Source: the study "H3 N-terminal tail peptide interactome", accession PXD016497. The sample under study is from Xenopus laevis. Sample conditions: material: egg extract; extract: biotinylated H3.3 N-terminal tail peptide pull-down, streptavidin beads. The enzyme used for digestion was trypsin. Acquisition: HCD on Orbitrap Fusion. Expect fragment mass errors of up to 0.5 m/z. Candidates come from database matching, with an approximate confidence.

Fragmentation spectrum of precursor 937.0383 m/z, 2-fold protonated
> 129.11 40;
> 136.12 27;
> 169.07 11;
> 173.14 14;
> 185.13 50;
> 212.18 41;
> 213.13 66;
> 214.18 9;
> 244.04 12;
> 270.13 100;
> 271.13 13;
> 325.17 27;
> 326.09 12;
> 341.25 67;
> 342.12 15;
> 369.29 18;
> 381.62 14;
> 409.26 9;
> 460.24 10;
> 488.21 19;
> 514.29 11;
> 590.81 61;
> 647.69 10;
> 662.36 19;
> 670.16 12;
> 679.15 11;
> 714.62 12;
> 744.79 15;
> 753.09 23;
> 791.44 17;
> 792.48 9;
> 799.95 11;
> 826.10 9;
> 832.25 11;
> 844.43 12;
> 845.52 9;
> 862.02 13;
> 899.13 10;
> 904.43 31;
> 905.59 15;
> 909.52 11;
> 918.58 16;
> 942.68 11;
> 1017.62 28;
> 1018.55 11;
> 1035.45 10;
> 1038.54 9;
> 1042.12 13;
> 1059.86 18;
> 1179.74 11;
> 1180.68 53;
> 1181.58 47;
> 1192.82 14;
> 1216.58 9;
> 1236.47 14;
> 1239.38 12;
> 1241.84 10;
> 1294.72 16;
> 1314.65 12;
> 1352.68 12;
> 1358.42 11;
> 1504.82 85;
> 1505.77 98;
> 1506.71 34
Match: LVGVPNLYILETIDSVK (almost certain)
Modifications: none
Precursor mass error: +0.7 ppm
Matched intensity: 60%
Cleavages seen: 8 of 16
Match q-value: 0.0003
Stretches of unproven order: L1-V2, P5-L7, T12-K17
Assigned peaks:
| m/z | ion |
|---|---|
| 270.13 | b3 |
| 1505.77 | y13 isotope |
| 1504.82 | y13 |
| 341.25 | a4 |
| 213.13 | b2 |
| 590.81 | y10++ |
| 1180.68 | y10 |
| 185.13 | a2 |
| 1181.58 | y10 isotope |
| 129.11 | y1-H2O |
| 904.43 | y8 |
| 1017.62 | y9 |
| 136.12 | immonium Y |
| 753.09 | y13++ |
| 662.36 | y6 |
| 369.29 | b4 |
| 791.44 | y7 |
| 1294.72 | b12-H2O |
| 905.59 | y8 isotope |
| 1018.55 | y9 isotope |
| 792.48 | y7 isotope |